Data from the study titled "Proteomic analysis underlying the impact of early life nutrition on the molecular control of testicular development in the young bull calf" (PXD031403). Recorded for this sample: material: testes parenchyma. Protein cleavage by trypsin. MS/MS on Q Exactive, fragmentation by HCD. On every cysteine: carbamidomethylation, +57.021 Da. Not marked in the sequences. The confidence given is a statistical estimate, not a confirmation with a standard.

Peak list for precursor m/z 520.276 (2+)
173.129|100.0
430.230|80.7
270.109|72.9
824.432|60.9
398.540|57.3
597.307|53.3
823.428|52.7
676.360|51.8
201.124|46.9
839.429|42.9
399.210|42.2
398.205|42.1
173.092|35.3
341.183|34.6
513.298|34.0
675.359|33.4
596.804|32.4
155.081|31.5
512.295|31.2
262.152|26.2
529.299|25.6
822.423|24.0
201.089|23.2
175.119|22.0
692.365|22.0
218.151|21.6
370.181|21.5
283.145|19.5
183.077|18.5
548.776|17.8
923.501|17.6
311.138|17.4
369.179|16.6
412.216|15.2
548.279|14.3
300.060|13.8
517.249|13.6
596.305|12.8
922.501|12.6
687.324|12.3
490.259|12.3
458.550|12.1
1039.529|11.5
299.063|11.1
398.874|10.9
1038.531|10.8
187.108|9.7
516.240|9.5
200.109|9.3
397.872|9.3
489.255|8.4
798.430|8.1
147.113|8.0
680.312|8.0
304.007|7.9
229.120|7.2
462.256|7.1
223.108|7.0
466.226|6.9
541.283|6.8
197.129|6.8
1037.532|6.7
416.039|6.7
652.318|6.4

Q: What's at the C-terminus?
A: Lysine (K)

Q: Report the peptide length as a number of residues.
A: Its length is 9 residues.

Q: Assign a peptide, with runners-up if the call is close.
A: SIFYVPDAK [0.99]

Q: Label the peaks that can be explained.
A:
147.113 y1
173.129 a2
201.124 b2
218.151 y2
412.216 y4-H2O
430.230 y4
529.299 y5
692.365 y6
839.429 y7

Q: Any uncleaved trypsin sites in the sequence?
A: No.